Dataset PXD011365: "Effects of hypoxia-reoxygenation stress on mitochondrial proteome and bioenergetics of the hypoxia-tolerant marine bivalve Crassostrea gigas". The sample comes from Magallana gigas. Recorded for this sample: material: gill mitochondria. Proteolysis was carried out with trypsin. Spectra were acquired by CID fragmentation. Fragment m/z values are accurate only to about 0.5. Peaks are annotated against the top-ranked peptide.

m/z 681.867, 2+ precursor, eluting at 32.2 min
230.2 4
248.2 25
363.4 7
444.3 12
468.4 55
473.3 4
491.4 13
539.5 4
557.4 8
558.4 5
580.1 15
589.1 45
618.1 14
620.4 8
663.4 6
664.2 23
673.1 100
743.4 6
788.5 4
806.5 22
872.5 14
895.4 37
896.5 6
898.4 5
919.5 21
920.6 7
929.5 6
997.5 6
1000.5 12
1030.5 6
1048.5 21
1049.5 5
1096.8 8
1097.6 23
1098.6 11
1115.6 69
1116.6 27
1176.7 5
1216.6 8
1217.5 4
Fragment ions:
  248.2 y2
  363.4 y3
  491.4 y4
  620.4 y5
  806.5 y6
  919.5 y7
  1048.5 y8
  1176.7 y9
  589.1 y9(2+)
  444.3 b4
  557.4 b5
  743.4 b6
  872.5 b7
  1000.5 b8
  1115.6 b9
  1216.6 b10
  230.2 y2-H2O
  473.3 y4-H2O
  788.5 y6-H2O
  1030.5 y8-H2O
  580.1 y9-H2O(2+)
  539.5 b5-H2O
  1097.6 b9-H2O
  673.1 precursor-H2O(2+)
  920.6 y7+i
  1049.5 y8+i
  1116.6 b9+i
  1217.5 b10+i
Sequence: SVKELWEKDTK
Probability correct: 99%
Elemental formula: C61H99N15O20 | Theoretical neutral mass: 1361.7191 Da | Share of listed intensity explained: 73% | Cleavages seen: 9 of 10 | Residues the ladder does not order: S1-V2